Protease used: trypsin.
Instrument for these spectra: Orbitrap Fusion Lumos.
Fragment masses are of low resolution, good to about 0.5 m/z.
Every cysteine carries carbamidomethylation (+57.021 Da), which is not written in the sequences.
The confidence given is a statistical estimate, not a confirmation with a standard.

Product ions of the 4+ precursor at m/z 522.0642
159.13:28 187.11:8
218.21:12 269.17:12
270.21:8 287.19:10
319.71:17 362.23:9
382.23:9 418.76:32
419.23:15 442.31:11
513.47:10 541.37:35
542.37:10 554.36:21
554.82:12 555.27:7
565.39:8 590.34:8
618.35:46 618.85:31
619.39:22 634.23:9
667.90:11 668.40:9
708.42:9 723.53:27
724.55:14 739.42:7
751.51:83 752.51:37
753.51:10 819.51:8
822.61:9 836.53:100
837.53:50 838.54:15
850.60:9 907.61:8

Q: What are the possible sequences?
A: {"SVVRVPLVGAGTIPHRVEAK": "99%"}

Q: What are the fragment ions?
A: 836.53 is y7, 751.51 is b7, 837.53 is y7 isotope, 618.35 is y12^2+, 752.51 is b7 isotope, 541.37 is b5, 418.76 is y7^2+, 159.13 is a2, 723.53 is a7, 554.36 is y10^2+, 319.71 is b6^2+, 218.21 is y2, 667.90 is y13^2+, 442.31 is b4, 542.37 is b5 isotope, 850.60 is b8, 822.61 is y16^2+ or a8, 187.11 is b2, 907.61 is b9, 819.51 is y7-17, 590.34 is y11^2+, 739.42 is y6